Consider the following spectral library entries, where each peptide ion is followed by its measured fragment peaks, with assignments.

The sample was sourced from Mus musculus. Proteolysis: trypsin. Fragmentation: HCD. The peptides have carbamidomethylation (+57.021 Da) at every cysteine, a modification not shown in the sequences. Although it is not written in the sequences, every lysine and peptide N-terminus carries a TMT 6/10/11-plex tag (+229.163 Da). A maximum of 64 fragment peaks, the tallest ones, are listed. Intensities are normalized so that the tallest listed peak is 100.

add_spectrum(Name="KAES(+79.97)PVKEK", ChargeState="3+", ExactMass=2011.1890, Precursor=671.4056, mz_values=[110.072,148.245,155.126,156.123,158.130,158.136,159.133,175.119,230.170,248.181,273.213,280.220,290.334,376.276,428.769,431.791,437.773,529.852,559.432,587.426,622.345,622.392,629.411,631.352,632.741,638.744,644.747,787.500,843.026,852.030,856.527,871.540,878.551,879.048,880.553,887.552,888.052,889.555,893.543,901.570,903.576,1058.695,1599.959,1603.973], intensity_values=[3,2,3,3,3,3,4,2,43,9,2,2,2,8,16,2,3,40,2,3,8,3,4,9,3,100,91,3,4,2,19,3,16,33,22,9,17,7,3,3,3,7,3,3], label=["","","","","","","","","whole tag","","","","","y1+","b4-H3PO4++","y3++","","y5++","a1+","b1+","","","","","","prec-H3PO4+++","","b3+","","","b4-H3PO4+","","","","","","","","","","","y5+","",""])
How sure: 98%

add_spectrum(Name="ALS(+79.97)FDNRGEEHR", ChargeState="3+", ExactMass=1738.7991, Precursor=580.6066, mz_values=[102.055,110.071,112.087,113.071,115.087,116.071,116.774,157.108,158.092,159.092,166.114,175.119,220.278,230.170,248.180,279.161,297.185,301.207,312.177,313.671,344.212,376.276,392.195,414.291,419.701,449.217,449.718,454.204,471.234,516.297,524.302,531.817,539.329,540.822,542.274,542.648,548.279,554.286,554.322,559.338,601.811,609.310,627.284,651.830,666.332,702.361,707.329,720.863,725.852,734.849,738.353,742.850,743.859,744.354,745.404,746.409,1283.586,1288.770], intensity_values=[4,32,18,4,4,5,3,5,4,34,12,74,5,38,4,16,5,7,26,5,11,4,4,7,5,28,35,6,38,15,20,36,30,37,5,6,100,21,4,5,6,6,5,5,7,50,5,13,4,5,7,6,7,19,16,19,4,4], label=["immonium E","immonium H","immonium R-NH3","","","","","y1-H2O+","y1-NH3+","","","y1+","","whole tag","","","","b1+","y2+","","","","y6++","b2+","","y7++","","","","","","","","","","","","","","","","","y5+","","","","","","","","","","","","b5-H3PO4+","","",""])
How sure: 99%

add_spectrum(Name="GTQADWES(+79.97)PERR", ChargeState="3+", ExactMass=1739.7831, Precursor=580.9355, mz_values=[101.071,102.055,104.053,110.072,112.087,116.071,136.076,158.093,159.092,166.114,167.081,175.119,176.160,230.170,248.180,248.657,262.655,269.124,279.161,287.191,313.672,344.213,360.244,388.238,405.264,449.217,454.205,462.721,471.233,471.313,472.275,496.310,516.299,524.303,531.816,539.330,540.288,540.822,542.271,542.312,542.654,548.277,548.324,554.280,554.328,559.337,587.334,609.310,626.337,630.376,653.345,695.349,702.361,719.418,720.854,734.854,738.351,743.350,743.855,744.352,767.343,784.378,860.437,888.433], intensity_values=[14,15,14,34,25,5,5,10,61,32,8,63,4,51,21,9,4,4,38,9,22,18,4,11,8,5,10,4,87,4,7,5,32,39,43,37,4,42,4,9,5,94,13,11,21,4,12,5,11,9,13,4,100,5,9,5,17,10,12,14,5,11,5,11], label=["immonium Q","immonium E","","","immonium R-NH3","","","y1-NH3+","immonium W","y2++","","y1+","","whole tag","","","","","y4++","b1+","y5-H3PO4++","","a2+","b2+","","","","","y7-H3PO4++","","","","b3+","","","","y4-NH3+","","","","","prec-H3PO4+++","","","","a4+","b4+","","y5-H3PO4+","","","","b5+","","","b11-H3PO4++","","","","","","","","b6+"])
How sure: 99%